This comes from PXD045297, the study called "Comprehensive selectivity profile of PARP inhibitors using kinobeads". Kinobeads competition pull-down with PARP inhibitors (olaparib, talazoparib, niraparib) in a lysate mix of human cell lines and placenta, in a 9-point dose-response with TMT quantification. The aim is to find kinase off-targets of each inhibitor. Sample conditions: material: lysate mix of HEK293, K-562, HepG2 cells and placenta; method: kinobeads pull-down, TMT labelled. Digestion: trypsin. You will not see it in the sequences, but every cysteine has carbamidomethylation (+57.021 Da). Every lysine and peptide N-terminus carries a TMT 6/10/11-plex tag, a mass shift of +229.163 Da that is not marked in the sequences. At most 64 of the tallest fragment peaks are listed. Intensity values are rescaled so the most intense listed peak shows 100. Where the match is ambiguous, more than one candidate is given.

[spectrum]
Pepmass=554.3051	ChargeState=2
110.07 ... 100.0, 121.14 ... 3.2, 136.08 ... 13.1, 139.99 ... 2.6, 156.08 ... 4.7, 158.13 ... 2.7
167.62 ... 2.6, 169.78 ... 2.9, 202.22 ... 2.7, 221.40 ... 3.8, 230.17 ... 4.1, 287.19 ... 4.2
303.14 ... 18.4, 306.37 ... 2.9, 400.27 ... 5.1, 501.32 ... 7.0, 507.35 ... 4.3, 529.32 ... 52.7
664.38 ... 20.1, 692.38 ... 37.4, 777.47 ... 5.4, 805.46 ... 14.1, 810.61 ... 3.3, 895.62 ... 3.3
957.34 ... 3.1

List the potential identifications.
GLEYLHF
Reliability: 95%

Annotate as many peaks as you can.
303.14 = y2, 287.19 = b1, 400.27 = b2, 529.32 = b3, 692.38 = b4, 805.46 = b5, 501.32 = a3, 664.38 = a4, 777.47 = a5, 110.07 = imm(H), 136.08 = imm(Y), 230.17 = whole tag

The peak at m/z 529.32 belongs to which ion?
The ion b3 accounts for m/z 529.32: the first 3 residues (GLE), charge 1+.